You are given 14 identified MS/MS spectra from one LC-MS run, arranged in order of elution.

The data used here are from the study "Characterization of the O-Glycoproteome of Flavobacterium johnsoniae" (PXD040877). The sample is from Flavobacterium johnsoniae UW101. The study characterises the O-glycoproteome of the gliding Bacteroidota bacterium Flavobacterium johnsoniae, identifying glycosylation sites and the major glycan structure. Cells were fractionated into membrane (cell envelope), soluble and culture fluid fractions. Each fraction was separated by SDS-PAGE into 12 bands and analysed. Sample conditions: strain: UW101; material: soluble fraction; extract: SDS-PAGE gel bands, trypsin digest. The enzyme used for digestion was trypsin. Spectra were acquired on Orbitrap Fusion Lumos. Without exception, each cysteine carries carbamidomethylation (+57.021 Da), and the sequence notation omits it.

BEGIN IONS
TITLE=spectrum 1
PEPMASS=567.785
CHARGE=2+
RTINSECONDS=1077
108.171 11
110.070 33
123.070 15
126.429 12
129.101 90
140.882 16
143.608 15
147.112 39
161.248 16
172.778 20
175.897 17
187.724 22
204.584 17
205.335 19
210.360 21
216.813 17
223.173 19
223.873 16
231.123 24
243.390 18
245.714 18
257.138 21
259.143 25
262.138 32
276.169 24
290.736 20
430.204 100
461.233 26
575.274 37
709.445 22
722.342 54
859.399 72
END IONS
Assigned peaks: 430.204 (y8++), 129.101 (y1-H2O), 859.399 (y8), 722.342 (y7), 147.112 (y1), 575.274 (y6), 110.070 (immonium H), 262.138 (y2), 461.233 (y5), 259.143 (b2-NH3), 231.123 (y5++), 276.169 (b2)
Likeliest peptide: FKHFNGAADK
Estimated confidence: almost certain, 99%

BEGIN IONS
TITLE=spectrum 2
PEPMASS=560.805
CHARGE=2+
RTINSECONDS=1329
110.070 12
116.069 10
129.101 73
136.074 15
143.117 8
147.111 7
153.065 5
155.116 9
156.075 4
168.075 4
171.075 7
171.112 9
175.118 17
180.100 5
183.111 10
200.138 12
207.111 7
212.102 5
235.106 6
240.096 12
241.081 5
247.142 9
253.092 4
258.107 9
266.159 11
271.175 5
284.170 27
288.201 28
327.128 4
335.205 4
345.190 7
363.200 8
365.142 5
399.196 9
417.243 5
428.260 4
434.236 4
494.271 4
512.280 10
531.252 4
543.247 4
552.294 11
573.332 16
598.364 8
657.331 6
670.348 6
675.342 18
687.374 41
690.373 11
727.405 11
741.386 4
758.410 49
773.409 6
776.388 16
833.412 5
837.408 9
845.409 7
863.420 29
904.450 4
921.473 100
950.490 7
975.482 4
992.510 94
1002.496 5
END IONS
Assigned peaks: 921.473 (y8), 992.510 (y9), 758.410 (y7), 687.374 (y6), 288.201 (y2), 175.118 (y1), 573.332 (y5), 136.074 (immonium Y), 200.138 (b2), 552.294 (parent-NH3++), 183.111 (b2-NH3), 363.200 (b3), 207.111 (internal-AY-CO), 345.190 (b3-H2O), 670.348 (y6-NH3), 235.106 (internal-AY), 417.243 (y3), 833.412 (b8), 271.175 (y2-NH3), 434.236 (b4), 335.205 (a3), 975.482 (y9-NH3), 904.450 (y8-NH3), 531.252 (b5-NH3), 741.386 (y7-NH3)
Likeliest peptide: KAYANGVELR
Estimated confidence: almost certain, 99%

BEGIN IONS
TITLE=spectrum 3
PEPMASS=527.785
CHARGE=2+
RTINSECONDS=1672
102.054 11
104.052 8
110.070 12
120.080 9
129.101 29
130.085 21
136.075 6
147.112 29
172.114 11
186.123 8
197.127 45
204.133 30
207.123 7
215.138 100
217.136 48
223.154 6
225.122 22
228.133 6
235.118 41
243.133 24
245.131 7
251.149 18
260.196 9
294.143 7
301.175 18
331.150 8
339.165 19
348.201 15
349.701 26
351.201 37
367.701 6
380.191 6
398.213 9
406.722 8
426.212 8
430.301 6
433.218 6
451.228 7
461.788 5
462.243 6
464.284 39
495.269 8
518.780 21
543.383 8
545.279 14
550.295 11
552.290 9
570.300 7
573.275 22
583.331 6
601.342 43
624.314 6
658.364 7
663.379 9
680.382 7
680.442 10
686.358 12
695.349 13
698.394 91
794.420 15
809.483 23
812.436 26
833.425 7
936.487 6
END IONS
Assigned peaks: 215.138 (a2), 698.394 (y6), 601.342 (y5), 235.118 (internal-PH), 464.284 (y4), 351.201 (y3), 204.133 (y2), 147.112 (y1), 129.101 (y1-H2O), 349.701 (y6++), 812.436 (y7), 243.133 (b2), 573.275 (b5-H2O), 225.122 (b2-H2O), 130.085 (y1-NH3), 518.780 (parent-H2O++), 339.165 (b3-H2O), 301.175 (y5++), 251.149 (internal-HL), 348.201 (internal-PHL), 686.358 (b6-H2O), 110.070 (immonium H), 102.054 (a1), 120.080 (immonium F), 398.213 (y7-NH3++), 552.290 (internal-PHLFG), 406.722 (y7++), 495.269 (internal-PHLF), 186.123 (y2-H2O), 833.425 (b7-H2O), 207.123 (internal-PH-CO), 462.243 (internal-LNPH), 228.133 (internal-LN), 223.154 (internal-HL-CO)
Likeliest peptide: ELNPHLFGK
Estimated confidence: almost certain, 99%

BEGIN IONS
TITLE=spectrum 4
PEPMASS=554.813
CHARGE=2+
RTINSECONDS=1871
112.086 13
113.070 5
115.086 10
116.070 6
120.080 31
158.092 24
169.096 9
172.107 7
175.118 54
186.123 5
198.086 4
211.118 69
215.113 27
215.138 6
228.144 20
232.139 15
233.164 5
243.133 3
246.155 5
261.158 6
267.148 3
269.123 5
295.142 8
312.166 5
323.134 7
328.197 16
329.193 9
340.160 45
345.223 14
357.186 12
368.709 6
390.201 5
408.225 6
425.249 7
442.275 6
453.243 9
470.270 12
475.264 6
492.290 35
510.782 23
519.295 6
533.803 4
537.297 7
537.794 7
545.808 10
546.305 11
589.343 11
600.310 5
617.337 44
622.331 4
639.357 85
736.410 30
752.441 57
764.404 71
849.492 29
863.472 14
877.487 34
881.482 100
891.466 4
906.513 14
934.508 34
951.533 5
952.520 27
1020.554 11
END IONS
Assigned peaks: 881.482 (y7), 639.357 (y5), 764.404 (b6), 211.118 (b2-NH3), 752.441 (y6), 175.118 (y1), 340.160 (b3-NH3), 617.337 (b5), 492.290 (y4), 934.508 (b8), 877.487 (b7), 120.080 (immonium F), 736.410 (a6), 849.492 (a7), 215.113 (y2-NH3), 158.092 (y1-NH3), 510.782 (y8-NH3++), 228.144 (b2), 328.197 (y3-NH3), 232.139 (y2), 906.513 (a8), 345.223 (y3), 863.472 (y7-H2O), 112.086 (immonium R-NH3), 470.270 (b4), 357.186 (b3), 1020.554 (y8-NH3), 589.343 (a5), 546.305 (parent-NH3++), 545.808 (parent-H2O++), 453.243 (b4-NH3), 329.193 (a3), 295.142 (internal-FF), 215.138 (internal-EI-CO), 442.275 (a4), 519.295 (y8++), 408.225 (internal-IFF), 475.264 (y4-NH3), 261.158 (internal-IF), 233.164 (internal-IF-CO), 390.201 (internal-EIF), 600.310 (b5-NH3), 622.331 (y5-NH3), 267.148 (internal-FF-CO), 243.133 (internal-EI)
Likeliest peptide: AREIFFLGR
Estimated confidence: almost certain, 99%

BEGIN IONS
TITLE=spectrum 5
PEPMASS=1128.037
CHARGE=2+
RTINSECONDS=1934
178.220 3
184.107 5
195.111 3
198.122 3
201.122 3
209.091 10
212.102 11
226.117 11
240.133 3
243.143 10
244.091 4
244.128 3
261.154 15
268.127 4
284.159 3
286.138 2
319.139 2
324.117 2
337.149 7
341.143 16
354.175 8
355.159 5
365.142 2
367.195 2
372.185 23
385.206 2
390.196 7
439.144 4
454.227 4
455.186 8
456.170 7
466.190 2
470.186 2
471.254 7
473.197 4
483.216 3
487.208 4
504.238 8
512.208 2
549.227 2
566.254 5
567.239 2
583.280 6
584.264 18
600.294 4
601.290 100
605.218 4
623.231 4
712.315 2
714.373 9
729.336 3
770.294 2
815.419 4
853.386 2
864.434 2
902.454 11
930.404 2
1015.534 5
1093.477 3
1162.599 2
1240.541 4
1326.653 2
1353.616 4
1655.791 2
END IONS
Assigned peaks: 601.290 (y5), 372.185 (b3), 584.264 (y5-NH3), 341.143 (internal-PNE), 261.154 (y2), 226.117 (b2-NH3), 212.102 (internal-PN), 902.454 (y8), 243.143 (b2), 714.373 (y6), 354.175 (b3-H2O), 455.186 (internal-PNEN), 504.238 (y4), 390.196 (y3), 471.254 (b4), 184.107 (internal-PN-CO), 355.159 (b3-NH3), 1015.534 (y9), 244.091 (internal-NE), 815.419 (y7), 1240.541 (b10), 454.227 (b4-NH3), 1353.616 (b11), 600.294 (b5), 487.208 (y4-NH3), 1093.477 (b9), 201.122 (internal-LS), 244.128 (y2-NH3), 729.336 (b6), 1655.791 (y14), 1162.599 (y10), 930.404 (b8), 712.315 (b6-NH3), 512.208 (internal-SNYF), 365.142 (internal-SNY)
Likeliest peptide: NKEVEESNYFLSTIPNENK
Estimated confidence: almost certain, 99%

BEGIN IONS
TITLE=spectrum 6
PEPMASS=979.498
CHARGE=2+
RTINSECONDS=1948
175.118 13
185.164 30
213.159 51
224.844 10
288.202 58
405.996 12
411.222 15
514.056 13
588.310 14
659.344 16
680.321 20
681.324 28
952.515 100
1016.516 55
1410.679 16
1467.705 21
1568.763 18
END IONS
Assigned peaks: 952.515 (y9-CH4SO), 288.202 (y2), 1016.516 (y9), 213.159 (b2), 185.164 (a2), 1467.705 (y14-CH4SO), 1568.763 (y15-CH4SO), 659.344 (y6), 1410.679 (b14-NH3), 588.310 (y5), 175.118 (y1)
Likeliest peptide: IVITGTNNEPLM(ox)AGQDIR
Estimated confidence: highly likely, 90%

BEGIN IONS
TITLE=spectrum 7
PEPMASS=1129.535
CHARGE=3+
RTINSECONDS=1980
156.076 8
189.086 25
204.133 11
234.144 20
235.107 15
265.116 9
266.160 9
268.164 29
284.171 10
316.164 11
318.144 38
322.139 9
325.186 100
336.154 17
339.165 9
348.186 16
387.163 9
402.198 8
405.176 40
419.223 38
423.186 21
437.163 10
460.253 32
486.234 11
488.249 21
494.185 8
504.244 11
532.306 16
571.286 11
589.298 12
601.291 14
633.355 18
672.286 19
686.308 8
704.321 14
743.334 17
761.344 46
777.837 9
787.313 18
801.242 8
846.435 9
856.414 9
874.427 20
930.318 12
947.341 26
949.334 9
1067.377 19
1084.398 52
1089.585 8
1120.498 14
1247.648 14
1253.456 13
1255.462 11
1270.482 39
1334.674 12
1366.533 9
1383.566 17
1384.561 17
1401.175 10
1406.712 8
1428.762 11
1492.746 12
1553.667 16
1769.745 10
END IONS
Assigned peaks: 405.176 (b4-H2O), 318.144 (b3-H2O), 419.223 (y4), 189.086 (b2), 423.186 (b4), 234.144 (y2), 633.355 (y6), 336.154 (b3), 348.186 (y3), 532.306 (y5), 1247.648 (y13), 1492.746 (y16), 1334.674 (y14), 504.244 (b5-H2O), 402.198 (y4-NH3), 1089.585 (y11)
Likeliest peptide: STFSVAGTSTLHDWEM(ox)KSASGTGTANLTIANSK
Estimated confidence: highly likely, 90%

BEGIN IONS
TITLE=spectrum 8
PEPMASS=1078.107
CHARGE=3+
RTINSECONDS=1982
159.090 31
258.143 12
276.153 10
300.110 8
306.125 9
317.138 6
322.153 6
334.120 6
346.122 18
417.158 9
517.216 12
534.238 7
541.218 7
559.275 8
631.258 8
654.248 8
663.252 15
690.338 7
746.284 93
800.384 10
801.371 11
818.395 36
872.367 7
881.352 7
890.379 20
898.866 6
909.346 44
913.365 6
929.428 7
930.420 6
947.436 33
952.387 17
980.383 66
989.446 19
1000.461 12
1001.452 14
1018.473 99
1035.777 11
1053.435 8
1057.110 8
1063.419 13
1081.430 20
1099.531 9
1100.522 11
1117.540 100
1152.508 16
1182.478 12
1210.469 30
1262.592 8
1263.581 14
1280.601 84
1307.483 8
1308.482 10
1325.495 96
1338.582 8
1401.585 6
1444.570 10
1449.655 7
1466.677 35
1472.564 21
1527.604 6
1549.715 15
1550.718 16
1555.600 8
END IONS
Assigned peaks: 1117.540 (y9), 1018.473 (y8), 1325.495 (b11), 746.284 (b6), 1280.601 (y10), 980.383 (b8), 909.346 (b7), 818.395 (y6), 1466.677 (y11), 947.436 (y7), 159.090 (immonium W), 1210.469 (b10), 1472.564 (b12), 1081.430 (b9), 346.122 (internal-TED), 952.387 (a8), 1550.718 (y12-CH4SO isotope), 1549.715 (y12-CH4SO), 663.252 (b11++), 1001.452 (y8-NH3), 1263.581 (y10-NH3), 1063.419 (b9-H2O), 258.143 (y2-H2O), 517.216 (b4), 1182.478 (a10), 1000.461 (y8-H2O), 1100.522 (y9-NH3), 801.371 (y6-NH3), 1308.482 (b11-NH3), 1444.570 (a12), 276.153 (y2), 800.384 (y6-H2O), 306.125 (internal-M(ox)W-CO), 1099.531 (y9-H2O), 417.158 (internal-ATED), 1555.600 (b13-CH4SO), 559.275 (y9++), 631.258 (b5), 654.248 (b11-H2O++), 300.110 (b2-NH3), 1053.435 (a9), 1262.592 (y10-H2O), 1307.483 (b11-H2O), 872.367 (y13-NH3++), 881.352 (a7), 541.218 (b9++), 929.428 (y7-H2O), 534.238 (y4), 1449.655 (y11-NH3), 690.338 (y5), 334.120 (internal-M(ox)W), 317.138 (b2)
Likeliest peptide: CRAENDYATEDFM(ox)M(ox)WYVAEQREEEK
Estimated confidence: almost certain, 99%

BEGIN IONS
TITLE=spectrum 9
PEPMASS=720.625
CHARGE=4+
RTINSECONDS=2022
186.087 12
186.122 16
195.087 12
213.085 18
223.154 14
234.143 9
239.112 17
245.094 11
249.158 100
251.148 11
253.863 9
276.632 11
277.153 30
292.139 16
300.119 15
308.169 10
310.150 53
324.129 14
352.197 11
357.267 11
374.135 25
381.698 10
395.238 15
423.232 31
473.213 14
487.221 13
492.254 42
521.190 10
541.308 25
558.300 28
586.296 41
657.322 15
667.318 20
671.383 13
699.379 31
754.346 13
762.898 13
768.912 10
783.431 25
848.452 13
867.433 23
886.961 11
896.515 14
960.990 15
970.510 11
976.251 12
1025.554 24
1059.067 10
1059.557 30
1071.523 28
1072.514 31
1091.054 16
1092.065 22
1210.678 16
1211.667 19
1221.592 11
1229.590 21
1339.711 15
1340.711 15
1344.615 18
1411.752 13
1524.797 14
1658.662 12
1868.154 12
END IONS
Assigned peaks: 249.158 (a2), 310.150 (internal-ATH), 586.296 (b5), 423.232 (internal-ATHI), 1072.514 (b9), 699.379 (b6), 277.153 (b2), 558.300 (a5), 374.135 (internal-PM(ox)E), 541.308 (y5), 783.431 (y7), 1025.554 (y9), 1091.054 (y20++), 292.139 (internal-ATH-H2O), 1210.678 (y11), 657.322 (internal-PM(ox)ELGI), 1340.711 (y12 isotope), 1339.711 (y12), 1524.797 (y14), 896.515 (y8), 324.129 (internal-EGH), 473.213 (internal-YATH), 671.383 (a6), 762.898 (y14++), 487.221 (internal-IPM(ox)E), 352.197 (internal-THI), 1059.067 (y20-CH4SO++), 308.169 (internal-GHI), 234.143 (y2)
Likeliest peptide: LYATHIPM(ox)ELGINAEGKEILEGHISK
Estimated confidence: highly likely, 90%

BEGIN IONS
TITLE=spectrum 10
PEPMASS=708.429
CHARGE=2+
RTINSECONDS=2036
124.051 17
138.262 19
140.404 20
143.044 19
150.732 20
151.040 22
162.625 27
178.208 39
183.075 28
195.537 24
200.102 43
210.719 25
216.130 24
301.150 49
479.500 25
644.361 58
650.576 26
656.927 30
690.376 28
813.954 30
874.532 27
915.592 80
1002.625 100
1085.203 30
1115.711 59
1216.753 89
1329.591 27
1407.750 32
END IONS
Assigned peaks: 1002.625 (y9), 1216.753 (y11), 915.592 (y8), 1115.711 (y10), 301.150 (b3), 200.102 (b2), 183.075 (b2-NH3)
Likeliest peptide: AQTISSLVLSLRK
Estimated confidence: highly likely, 90%

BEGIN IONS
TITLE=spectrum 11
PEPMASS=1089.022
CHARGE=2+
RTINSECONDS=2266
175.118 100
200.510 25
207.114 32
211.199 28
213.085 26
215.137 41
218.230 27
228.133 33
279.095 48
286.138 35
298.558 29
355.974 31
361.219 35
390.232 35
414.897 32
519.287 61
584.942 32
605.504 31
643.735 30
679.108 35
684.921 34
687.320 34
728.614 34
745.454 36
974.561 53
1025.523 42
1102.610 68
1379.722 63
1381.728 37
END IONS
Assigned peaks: 175.118 (y1), 1102.610 (y10), 1379.722 (y12), 519.287 (y5), 974.561 (y9), 215.137 (a2), 745.454 (y7), 361.219 (y3)
Likeliest peptide: EIYDNYNYQTQILSASVR
Estimated confidence: highly likely, 90%

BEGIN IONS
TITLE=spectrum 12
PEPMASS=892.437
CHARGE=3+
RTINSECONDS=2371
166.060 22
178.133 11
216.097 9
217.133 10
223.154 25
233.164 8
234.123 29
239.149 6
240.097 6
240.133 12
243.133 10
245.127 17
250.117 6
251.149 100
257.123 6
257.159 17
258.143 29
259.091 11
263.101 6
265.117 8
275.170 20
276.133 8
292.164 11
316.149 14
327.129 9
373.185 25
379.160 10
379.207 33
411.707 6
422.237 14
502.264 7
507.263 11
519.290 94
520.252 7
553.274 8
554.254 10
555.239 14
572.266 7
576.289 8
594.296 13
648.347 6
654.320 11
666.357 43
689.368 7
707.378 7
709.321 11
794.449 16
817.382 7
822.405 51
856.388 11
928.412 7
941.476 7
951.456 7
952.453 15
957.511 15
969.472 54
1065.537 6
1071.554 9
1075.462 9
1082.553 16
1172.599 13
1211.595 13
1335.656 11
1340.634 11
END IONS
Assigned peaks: 251.149 (b2), 519.290 (y4), 969.472 (b8), 822.405 (b7), 666.357 (y5), 379.207 (b3), 258.143 (y2-NH3), 373.185 (internal-PFQ), 223.154 (a2), 275.170 (y2), 257.159 (y2-H2O), 245.127 (b4-H2O++), 1082.553 (b9), 794.449 (y6), 957.511 (y7), 952.453 (b8-NH3), 316.149 (internal-SLD), 422.237 (y3), 1211.595 (b10), 594.296 (b5), 1172.599 (y9), 1340.634 (b11), 292.164 (internal-YK), 507.263 (b4), 259.091 (internal-EE), 1335.656 (y10), 243.133 (internal-LE), 379.160 (internal-YTN), 216.097 (internal-QS), 1071.554 (y8), 265.117 (internal-YT), 576.289 (b5-H2O), 553.274 (internal-NYKF), 276.133 (internal-FQ), 941.476 (a8), 689.368 (b6-H2O), 951.456 (b8-H2O), 707.378 (b6), 502.264 (y4-NH3), 520.252 (internal-FPFQ), 411.707 (b7++), 1065.537 (b9-NH3), 263.101 (internal-DF), 257.123 (internal-QQ)
Likeliest peptide: LHQQSLDFLEEYTNYKFPFQK
Estimated confidence: almost certain, 99%

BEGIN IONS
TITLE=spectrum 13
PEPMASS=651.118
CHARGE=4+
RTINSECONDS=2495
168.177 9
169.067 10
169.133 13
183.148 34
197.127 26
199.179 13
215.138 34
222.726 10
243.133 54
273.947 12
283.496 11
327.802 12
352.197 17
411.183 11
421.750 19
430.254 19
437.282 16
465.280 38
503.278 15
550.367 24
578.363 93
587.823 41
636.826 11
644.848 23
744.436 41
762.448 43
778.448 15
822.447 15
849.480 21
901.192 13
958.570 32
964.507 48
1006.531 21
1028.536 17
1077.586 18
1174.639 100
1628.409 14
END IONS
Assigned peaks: 1174.639 (y10), 578.363 (b5), 243.133 (internal-LE), 964.507 (y8), 762.448 (b7), 587.823 (y10++), 744.436 (b7-H2O), 465.280 (b4), 215.138 (internal-LT), 958.570 (b9), 197.127 (internal-PV), 550.367 (a5), 644.848 (y11++), 849.480 (y7), 430.254 (b8++), 1077.586 (y9), 352.197 (internal-LTH), 437.282 (a4), 503.278 (y4), 822.447 (y14++), 778.448 (y6), 199.179 (a2), 169.133 (internal-PV-CO)
Likeliest peptide: LLTHIPSPVLEINPIDAFKNEIK
Estimated confidence: almost certain, 98%

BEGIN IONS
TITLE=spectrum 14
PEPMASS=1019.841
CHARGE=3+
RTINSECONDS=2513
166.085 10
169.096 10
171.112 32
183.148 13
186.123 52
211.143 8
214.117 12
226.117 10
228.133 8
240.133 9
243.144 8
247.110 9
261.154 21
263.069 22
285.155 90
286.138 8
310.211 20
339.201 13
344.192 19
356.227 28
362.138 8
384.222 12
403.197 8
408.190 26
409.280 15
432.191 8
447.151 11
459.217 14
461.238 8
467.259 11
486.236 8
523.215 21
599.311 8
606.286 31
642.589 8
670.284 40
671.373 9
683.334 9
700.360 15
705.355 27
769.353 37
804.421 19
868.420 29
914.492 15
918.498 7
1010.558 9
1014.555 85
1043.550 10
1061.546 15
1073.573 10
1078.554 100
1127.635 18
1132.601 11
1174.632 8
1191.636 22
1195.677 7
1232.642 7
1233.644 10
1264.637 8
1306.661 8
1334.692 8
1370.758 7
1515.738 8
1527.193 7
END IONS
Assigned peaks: 1078.554 (y9), 285.155 (b3), 1014.555 (y9-CH4SO), 670.284 (y5), 769.353 (y6), 171.112 (b2), 606.286 (y5-CH4SO), 868.420 (y7), 356.227 (a4), 705.355 (y6-CH4SO), 408.190 (y3), 1191.636 (y10), 261.154 (y2), 523.215 (y4), 310.211 (internal-PIV), 344.192 (y3-CH4SO), 804.421 (y7-CH4SO), 1127.635 (y10-CH4SO), 409.280 (internal-PIVV), 459.217 (y4-CH4SO), 384.222 (b4), 467.259 (b5-CH4SO), 683.334 (b7-CH4SO), 671.373 (internal-PIVVFD), 243.144 (y2-H2O), 461.238 (internal-VVFD), 362.138 (internal-VM(ox)D)
Likeliest peptide: GLNVM(ox)DTTAFTLSQENKLPIVVFDM(ox)NK
Estimated confidence: highly likely, 90%